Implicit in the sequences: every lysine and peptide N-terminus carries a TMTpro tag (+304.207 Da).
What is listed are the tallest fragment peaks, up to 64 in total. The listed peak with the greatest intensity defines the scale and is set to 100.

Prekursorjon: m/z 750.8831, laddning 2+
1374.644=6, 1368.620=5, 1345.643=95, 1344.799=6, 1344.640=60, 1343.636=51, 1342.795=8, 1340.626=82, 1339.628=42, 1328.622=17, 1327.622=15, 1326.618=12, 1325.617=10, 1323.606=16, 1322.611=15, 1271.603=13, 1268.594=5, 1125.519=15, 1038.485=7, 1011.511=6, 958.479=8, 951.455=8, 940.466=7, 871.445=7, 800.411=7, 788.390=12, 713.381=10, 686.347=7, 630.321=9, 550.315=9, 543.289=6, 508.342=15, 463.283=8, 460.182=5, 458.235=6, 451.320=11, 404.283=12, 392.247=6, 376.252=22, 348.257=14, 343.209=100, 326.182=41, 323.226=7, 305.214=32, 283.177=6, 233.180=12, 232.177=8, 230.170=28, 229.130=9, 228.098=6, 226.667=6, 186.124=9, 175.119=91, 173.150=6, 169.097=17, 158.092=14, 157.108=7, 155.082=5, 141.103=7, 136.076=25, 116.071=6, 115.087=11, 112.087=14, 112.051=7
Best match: ASSYSASAEPAR, probability 99%
Mods: only the fixed ones | Theoretical neutral mass: 1499.7541 Da | Explained intensity: 42% | Backbone bonds with an ion: 9 of 11 | Neutral mass: 1499.752 Da | Cleavage: one end was not made by the enzyme | Stretches of unproven order: A8-E9, P10-A11
Ion assignments:
* 343.209 = y3
* 175.119 = y1
* 326.182 = y3-NH3
* 305.214 = tag ion
* 136.076 = imm Y
* 376.252 = b1
* 1125.519 = y11
* 112.087 = imm R-NH3
* 348.257 = a1
* 158.092 = y1-NH3
* 788.390 = y8
* 713.381 = b4
* 550.315 = b3
* 229.130 = y2-NH3
* 630.321 = y6
* 958.479 = b7
* 951.455 = y9
* 463.283 = b2
* 800.411 = b5
* 157.108 = y1-H2O
* 871.445 = b6
* 940.466 = b7-H2O
* 1038.485 = y10
* 1011.511 = b8-H2O
* 543.289 = y5

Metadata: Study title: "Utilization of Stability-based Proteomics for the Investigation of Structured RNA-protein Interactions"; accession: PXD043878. The sample analysed here came from Homo sapiens. Sample conditions: strain: LNCaP; material: nuclear lysate. The sample was digested using trypsin. Instrument: Orbitrap Exploris 480, HCD.